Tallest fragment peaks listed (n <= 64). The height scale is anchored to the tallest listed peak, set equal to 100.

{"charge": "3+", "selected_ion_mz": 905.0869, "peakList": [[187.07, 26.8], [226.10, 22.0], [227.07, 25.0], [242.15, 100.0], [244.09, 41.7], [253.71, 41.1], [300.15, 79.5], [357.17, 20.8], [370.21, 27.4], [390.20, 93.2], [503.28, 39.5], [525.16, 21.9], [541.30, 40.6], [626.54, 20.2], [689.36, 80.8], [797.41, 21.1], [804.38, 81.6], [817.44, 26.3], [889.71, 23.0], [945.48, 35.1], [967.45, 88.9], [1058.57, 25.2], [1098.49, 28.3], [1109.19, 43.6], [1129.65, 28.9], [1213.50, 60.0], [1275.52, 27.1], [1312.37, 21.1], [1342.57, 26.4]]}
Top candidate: DALQLQQFIQDAEDMYDWLNEK, probability 99%
Formula: C120H177N29O41S | Theoretical neutral mass: 2712.2377 Da | Precursor mass error: +0.4 ppm | Matched intensity: 67% | Backbone bonds with an ion: 11 of 21 | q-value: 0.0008 | From protein: Spectrin beta chain (NEMVEDRAFT_v1g165235, A7S1C0) | Location: 1253-1274 | Species: Nematostella vectensis | Observed mass: 2712.239 Da
Peak assignments: y3 390.20, y4 503.28, y5 689.36, y6 804.38, y7 967.45, y8 1098.49, y10 1342.57, b2 187.07, b3 300.15, b5 541.30, b7 797.41, internal LQ 242.15, internal QD 244.09, internal IQD 357.17, internal QLQ 370.21, internal DMYD 525.16

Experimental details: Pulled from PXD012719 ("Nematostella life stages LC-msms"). Material from Nematostella vectensis was analysed. For digestion, trypsin was used. MS instrument: Q Exactive. The software merged each recognised isotope cluster into one peak at charge 1.